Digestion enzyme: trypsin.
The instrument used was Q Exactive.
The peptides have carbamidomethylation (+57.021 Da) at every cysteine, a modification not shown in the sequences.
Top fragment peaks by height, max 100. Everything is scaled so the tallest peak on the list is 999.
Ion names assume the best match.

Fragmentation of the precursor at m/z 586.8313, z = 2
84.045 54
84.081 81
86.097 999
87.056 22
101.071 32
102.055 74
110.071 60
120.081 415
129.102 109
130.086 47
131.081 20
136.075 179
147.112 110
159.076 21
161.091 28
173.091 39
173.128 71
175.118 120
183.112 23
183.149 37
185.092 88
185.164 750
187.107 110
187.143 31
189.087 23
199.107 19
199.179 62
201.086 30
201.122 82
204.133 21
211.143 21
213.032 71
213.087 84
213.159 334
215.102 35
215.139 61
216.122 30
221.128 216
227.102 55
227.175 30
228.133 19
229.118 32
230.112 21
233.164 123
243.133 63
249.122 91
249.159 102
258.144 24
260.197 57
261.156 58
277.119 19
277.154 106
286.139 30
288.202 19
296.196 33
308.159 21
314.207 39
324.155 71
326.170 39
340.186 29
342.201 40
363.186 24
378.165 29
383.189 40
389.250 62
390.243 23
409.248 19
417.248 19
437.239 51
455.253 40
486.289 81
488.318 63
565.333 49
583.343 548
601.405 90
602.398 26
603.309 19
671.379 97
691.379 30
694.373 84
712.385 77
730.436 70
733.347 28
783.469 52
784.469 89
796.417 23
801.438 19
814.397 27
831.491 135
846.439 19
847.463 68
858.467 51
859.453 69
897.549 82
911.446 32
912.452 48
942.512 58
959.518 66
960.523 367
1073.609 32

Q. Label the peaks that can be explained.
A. immonium E-18 = 84.045; immonium K-17 = 84.081; immonium L/I = 86.097; immonium E = 102.055; immonium F = 120.081; y1-18 = 129.102; y1-17 = 130.086; y1 = 147.112; int VT-28 = 173.128; int VT-18 = 183.112; a2 = 185.164; int EP-28 = 199.107; int VT = 201.122; b2 = 213.159; int EI-28 = 215.139; int TF-28 = 221.128; int EP = 227.102; int EI = 243.133; int TF = 249.122; y2 = 260.197; int FE = 277.119; b3-18 = 296.196; b3 = 314.207; int EPP = 324.155; int PEI = 340.186; int TFE = 378.165; int PPEI = 437.239; y4 = 486.289; y5-18 = 565.333; y5 = 583.343; y6-18 = 694.373; y6 = 712.385; y7 = 859.453

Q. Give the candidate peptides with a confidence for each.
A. LVTFEPPEIK
Assignment confidence: 0.99
Probable co-eluting peptide: VLETELVTLR/2 at m/z 586.85, with y1 = 175.118; y2 = 288.202; b3 = 342.201; y3 = 389.250; y4 = 488.318; y5 = 601.405; y7 = 831.491